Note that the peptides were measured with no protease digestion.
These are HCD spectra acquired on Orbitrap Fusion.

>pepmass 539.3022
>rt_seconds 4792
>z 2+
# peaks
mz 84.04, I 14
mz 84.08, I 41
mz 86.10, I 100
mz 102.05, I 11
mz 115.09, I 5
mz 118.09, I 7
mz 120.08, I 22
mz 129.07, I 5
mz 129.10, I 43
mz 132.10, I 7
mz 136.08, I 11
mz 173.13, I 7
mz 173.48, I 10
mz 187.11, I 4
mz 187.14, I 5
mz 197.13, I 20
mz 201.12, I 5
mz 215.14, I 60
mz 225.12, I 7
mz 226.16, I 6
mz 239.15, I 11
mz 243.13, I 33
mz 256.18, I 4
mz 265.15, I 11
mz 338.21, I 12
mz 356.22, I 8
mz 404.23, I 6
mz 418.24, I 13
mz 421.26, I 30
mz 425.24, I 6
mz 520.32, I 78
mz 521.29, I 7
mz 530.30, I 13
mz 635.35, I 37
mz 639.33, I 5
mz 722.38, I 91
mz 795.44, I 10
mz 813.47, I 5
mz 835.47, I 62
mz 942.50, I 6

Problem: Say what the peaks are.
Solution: 84.04: Imm-E-18, 86.10: Imm-L/I, 102.05: a1, 118.09: y1, 120.08: Imm-F, 173.13: internal-LS-28, 201.12: internal-LS, 215.14: a2, 225.12: b2-18, 243.13: b2, 256.18: internal-VR, 265.15: y2, 338.21: b3-18, 356.22: b3, 404.23: y3-17, 418.24: y7^2+, 421.26: y3, 425.24: b4-18, 520.32: y4, 530.30: prec-18^2+, 635.35: y5, 639.33: b6-18, 722.38: y6, 795.44: b7-18, 835.47: y7, 942.50: b8-18

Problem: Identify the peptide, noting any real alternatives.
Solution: ELLSDVRFV
How sure: 0.99
Also possible: none close